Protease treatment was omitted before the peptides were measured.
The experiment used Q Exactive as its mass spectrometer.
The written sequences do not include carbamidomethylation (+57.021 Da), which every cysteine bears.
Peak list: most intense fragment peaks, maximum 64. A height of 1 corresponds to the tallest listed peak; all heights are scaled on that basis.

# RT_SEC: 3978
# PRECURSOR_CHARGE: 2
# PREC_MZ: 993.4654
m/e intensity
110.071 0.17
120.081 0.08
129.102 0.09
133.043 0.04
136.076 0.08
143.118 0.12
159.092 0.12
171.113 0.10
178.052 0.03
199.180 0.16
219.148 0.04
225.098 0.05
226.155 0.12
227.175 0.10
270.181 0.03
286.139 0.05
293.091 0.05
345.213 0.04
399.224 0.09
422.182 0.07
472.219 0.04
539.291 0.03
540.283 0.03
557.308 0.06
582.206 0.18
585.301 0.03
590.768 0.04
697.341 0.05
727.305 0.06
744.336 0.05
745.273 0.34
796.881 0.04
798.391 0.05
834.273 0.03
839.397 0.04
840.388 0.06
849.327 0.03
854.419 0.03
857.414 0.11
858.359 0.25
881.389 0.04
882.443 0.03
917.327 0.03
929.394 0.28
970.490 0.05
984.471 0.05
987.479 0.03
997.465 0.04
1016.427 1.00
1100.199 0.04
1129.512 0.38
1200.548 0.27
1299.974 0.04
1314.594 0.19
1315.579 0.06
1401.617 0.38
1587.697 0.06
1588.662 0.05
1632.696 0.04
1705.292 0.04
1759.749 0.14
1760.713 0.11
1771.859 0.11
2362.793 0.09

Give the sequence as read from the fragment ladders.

The precursor ion at m/z 993.4654 carries charge 2+, so its neutral mass is 1984.916 Da.

For the y series, read from the C-terminus and start from water plus a proton (19.018):
y? 422.182: +403.164 = a gap that this step does not resolve
y? 582.206: +160.024 = C(+57.02)
y? 745.273: +163.067 = Y
y? 858.359: +113.086 = L/I
y? 929.394: +71.035 = A
y? 1016.427: +87.033 = S
y? 1129.512: +113.085 = L/I
y? 1200.548: +71.036 = A
y? 1314.594: +114.046 = N
y? 1401.617: +87.023 = S
y? 1587.697: +186.080 = W
y? 1759.749: +172.052 = a gap that fits D + G (order open)
From the final y ion to the full peptide (MH+): 226.17 = perhaps L/I + L/I

Series: b; read from: N-terminus; start: a proton (1.007):
b2 227.175: +226.168 = perhaps L/I + L/I
b4 399.224: +172.049 = a gap that fits D + G (order open)
b5 585.301: +186.077 = W
b? 857.414: +272.113 = a gap that this step does not resolve
b? 970.490: +113.076 = L/I

Combined: <226.168><172.049>WSNALSALYC<403.164>. These steps give only the mass of each gap. Any L could be I.

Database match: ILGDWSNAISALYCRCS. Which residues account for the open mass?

IL weighs 226.168, for the gap of 226.168.
GD weighs 172.048, for the gap of 172.049.
RC(cam)S weighs 403.164, for the gap of 403.164.
Total: 1984.914 Da calculated, 1984.916 Da from the precursor.

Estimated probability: 99%
Matched peaks: 133.043 -> immonium C(cam), 136.076 -> immonium Y, 143.118 -> internal LG-CO, 159.092 -> immonium W, 171.113 -> internal LG, 199.180 -> a2, 227.175 -> b2, 286.139 -> internal LGD, 399.224 -> b4, 422.182 -> y3, 472.219 -> internal LGDW, 557.308 -> a5, 582.206 -> y4, 585.301 -> b5, 745.273 -> y5, 839.397 -> b8-H2O, 840.388 -> b8-NH3, 857.414 -> b8, 858.359 -> y6, 929.394 -> y7, 970.490 -> b9, 1016.427 -> y8, 1129.512 -> y9, 1200.548 -> y10, 1314.594 -> y11, 1401.617 -> y12, 1587.697 -> y13, 1759.749 -> y15